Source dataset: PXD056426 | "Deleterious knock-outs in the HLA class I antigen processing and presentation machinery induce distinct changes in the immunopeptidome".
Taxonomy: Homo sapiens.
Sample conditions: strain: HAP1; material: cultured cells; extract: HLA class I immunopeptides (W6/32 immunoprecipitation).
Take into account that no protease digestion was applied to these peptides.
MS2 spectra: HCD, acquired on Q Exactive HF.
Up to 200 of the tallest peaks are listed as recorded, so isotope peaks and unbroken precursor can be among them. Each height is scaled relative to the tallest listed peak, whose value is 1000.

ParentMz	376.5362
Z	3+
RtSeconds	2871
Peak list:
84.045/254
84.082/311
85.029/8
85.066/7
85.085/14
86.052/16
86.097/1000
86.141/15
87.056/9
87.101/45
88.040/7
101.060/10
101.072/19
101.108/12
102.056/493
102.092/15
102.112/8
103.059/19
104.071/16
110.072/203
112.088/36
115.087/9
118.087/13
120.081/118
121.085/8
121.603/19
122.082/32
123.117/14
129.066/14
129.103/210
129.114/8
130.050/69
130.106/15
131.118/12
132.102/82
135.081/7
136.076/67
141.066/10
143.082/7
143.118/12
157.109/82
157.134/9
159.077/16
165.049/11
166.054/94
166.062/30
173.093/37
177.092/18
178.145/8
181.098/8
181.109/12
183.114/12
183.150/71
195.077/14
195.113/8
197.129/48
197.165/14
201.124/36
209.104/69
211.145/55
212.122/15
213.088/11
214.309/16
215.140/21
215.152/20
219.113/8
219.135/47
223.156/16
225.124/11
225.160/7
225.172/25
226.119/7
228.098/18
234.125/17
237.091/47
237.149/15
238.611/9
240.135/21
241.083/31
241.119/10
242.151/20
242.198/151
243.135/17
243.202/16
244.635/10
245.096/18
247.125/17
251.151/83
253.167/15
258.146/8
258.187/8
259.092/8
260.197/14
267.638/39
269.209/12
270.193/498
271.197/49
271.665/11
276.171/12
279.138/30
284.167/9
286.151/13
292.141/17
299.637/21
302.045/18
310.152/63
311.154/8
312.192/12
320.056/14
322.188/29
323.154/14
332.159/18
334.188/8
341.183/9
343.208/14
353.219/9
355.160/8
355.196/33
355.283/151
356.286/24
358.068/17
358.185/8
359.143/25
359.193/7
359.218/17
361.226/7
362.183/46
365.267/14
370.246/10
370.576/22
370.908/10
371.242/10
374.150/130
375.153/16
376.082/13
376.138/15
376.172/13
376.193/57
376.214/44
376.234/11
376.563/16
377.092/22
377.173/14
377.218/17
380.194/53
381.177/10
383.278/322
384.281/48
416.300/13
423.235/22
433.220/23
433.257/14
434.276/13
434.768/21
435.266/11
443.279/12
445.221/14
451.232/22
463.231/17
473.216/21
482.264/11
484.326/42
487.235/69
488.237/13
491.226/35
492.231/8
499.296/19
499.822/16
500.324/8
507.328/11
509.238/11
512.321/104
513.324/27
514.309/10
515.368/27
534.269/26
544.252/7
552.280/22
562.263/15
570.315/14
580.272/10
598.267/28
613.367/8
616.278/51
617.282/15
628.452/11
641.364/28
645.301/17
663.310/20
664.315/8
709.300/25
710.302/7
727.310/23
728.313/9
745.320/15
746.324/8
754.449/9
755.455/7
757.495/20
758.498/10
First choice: RLLEEIHAM[+15.9949] (0.99)
Modified residues: oxidation on M9 | Chemical formula: C48H82N14O15S | Calculated monoisotopic mass: 1126.5805 Da | Mass error: +5.6 ppm | Bond coverage: 7 of 8 | From protein: Serum response factor-binding protein 1 (SRFBP1, Q8NEF9) | Position in protein: 57-65
Annotation:
- 84.045: immonium E-H2O
- 86.097: immonium L/I
- 87.101: immonium L/I isotope
- 102.056: immonium E
- 103.059: immonium E isotope
- 110.072: immonium H
- 112.088: immonium R-NH3
- 129.114: a1
- 166.054: y1
- 173.093: y2-CH4SO
- 181.109: internal HA-CO
- 209.104: internal HA
- 215.140: internal LE-CO
- 223.156: internal IH-CO
- 225.124: internal LE-H2O
- 237.091: y2
- 241.083: internal EE-H2O
- 242.198: a2
- 243.135: internal LE
- 243.202: a2 isotope
- 251.151: internal IH
- 253.167: b2-NH3
- 259.092: internal EE
- 270.193: b2
- 271.197: b2 isotope
- 299.637: y5-H2O^2+
- 310.152: y3-CH4SO
- 311.154: y3-CH4SO isotope
- 322.188: internal IHA
- 355.283: a3
- 356.286: a3 isotope
- 362.183: internal EIH-H2O
- 365.267: b3-H2O
- 374.150: y3
- 375.153: y3 isotope
- 380.194: internal EIH
- 383.278: b3
- 384.281: b3 isotope
- 423.235: y4-CH4SO
- 451.232: internal EIHA
- 484.326: a4
- 487.235: y4
- 488.237: y4 isotope
- 509.238: internal EEIH
- 512.321: b4
- 513.324: b4 isotope
- 552.280: y5-CH4SO
- 598.267: y5-H2O
- 613.367: a5
- 616.278: y5
- 617.282: y5 isotope
- 641.364: b5
- 727.310: y6-H2O
- 728.313: y6-H2O isotope
- 745.320: y6
- 746.324: y6 isotope
- 754.449: b6
- 755.455: b6 isotope